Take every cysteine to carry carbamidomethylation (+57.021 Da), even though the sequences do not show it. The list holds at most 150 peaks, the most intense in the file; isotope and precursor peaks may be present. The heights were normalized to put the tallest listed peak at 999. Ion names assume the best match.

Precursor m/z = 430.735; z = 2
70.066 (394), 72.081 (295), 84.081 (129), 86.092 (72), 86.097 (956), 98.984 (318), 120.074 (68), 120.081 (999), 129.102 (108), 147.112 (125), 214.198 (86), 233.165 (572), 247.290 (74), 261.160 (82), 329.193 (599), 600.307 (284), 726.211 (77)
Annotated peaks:
329.193  y3 +GPR
600.307  y6 +GVD
261.160  b2 +FI
233.165  a2
70.066  immonium P
72.081  immonium V
86.097  immonium L/I
120.081  immonium F
Peptide matches:
1. FIGVDGPR - leaning, 75%

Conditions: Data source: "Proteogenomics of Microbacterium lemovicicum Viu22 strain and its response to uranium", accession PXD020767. The sample material stems from Microbacterium sp. LEw-1055. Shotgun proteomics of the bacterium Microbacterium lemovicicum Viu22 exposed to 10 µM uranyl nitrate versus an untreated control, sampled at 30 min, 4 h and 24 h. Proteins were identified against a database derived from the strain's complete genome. Recorded for this sample: strain: Viu22. Protein digestion was performed with trypsin. What were the spectra measured on? Q Exactive HF.